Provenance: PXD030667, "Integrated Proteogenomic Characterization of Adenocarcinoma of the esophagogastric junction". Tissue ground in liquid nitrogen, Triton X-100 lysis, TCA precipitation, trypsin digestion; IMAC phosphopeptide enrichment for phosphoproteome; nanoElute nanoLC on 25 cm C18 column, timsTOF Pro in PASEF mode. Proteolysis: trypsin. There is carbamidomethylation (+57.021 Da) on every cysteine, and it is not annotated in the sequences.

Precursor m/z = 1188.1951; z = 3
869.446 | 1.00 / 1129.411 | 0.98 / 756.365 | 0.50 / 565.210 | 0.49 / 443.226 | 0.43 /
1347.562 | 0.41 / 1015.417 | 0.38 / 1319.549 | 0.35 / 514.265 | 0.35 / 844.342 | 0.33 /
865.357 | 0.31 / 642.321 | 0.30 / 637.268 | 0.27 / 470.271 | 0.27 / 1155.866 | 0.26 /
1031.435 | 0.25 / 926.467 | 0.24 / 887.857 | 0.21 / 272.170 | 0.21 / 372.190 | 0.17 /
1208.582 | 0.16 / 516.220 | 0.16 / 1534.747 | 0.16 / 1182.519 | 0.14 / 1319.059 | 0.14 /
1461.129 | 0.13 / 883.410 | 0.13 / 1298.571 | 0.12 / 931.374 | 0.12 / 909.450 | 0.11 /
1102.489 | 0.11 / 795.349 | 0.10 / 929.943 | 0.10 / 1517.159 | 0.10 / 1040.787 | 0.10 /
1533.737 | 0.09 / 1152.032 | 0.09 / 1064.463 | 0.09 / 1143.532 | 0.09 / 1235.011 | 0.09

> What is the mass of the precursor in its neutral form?
First m/z − 1.00728, then × 3: 3561.563 Da.

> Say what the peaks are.
272.17 → y2
470.27 → y4
637.27 → y5
865.36 → y7
1129.41 → y9
565.21 → y9++
844.34 → y15++
887.86 → y16++
931.37 → y17++
1015.42 → y19++
1235.01 → y24++
1319.06 → y26++
1347.56 → y27++
1461.13 → y29++
1064.46 → y32+++
372.19 → b3
443.23 → b4
514.27 → b5
642.32 → b6
756.37 → b7
869.45 → b8
926.47 → b9
1533.74 → b16
1031.44 → y9-H3PO4
516.22 → y9-H3PO4++
795.35 → y15-H3PO4++
1298.57 → y27-H3PO4++
909.45 → b9-NH3
929.94 → b20-NH3++
1152.03 → b25-H2O++
1208.58 → b26-H2O++
1182.52 → p-NH3+++
1534.75 → b16 iso1

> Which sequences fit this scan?
#1 [-17.0265]-QFIAAQNLGPASGHGTPASSPSSSSLPS[+79.9663]PMS[+79.9663]PTPR (confident)